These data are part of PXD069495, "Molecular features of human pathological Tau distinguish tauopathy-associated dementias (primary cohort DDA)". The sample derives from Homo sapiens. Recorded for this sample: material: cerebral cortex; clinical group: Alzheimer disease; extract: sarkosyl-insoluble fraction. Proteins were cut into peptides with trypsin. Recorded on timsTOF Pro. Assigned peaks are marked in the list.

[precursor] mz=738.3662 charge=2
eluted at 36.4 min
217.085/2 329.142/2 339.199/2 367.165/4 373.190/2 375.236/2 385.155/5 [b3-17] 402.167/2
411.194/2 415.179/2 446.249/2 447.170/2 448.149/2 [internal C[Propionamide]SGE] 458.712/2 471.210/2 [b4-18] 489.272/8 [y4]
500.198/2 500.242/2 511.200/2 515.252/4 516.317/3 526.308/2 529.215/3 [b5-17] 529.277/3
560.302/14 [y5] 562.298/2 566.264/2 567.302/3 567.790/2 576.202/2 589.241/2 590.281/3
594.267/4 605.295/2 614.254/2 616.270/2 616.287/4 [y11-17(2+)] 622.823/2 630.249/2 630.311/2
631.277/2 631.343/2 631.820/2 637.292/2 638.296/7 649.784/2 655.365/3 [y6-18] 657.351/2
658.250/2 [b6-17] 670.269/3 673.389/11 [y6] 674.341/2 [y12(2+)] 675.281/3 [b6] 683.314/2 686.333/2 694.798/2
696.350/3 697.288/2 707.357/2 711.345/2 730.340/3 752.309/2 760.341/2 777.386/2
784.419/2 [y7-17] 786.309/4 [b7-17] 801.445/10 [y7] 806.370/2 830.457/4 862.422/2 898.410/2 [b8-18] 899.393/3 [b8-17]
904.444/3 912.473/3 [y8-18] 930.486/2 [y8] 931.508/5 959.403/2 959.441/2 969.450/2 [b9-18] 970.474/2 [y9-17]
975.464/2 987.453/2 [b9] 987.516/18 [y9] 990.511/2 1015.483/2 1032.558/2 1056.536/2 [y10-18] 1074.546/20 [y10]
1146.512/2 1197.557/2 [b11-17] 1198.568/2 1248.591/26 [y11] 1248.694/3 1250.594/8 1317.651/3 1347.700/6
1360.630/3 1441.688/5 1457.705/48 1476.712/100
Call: QVC[Propionamide]SGEQLANLDK
Chance of being right: 0.99
Modified residues: propionamide on C3 | Calculated mass: 1474.7086 Da | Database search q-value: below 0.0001 | Protein: Exocyst complex component 5 (EXOC5, O00471) | Order taken from the database: N10-K13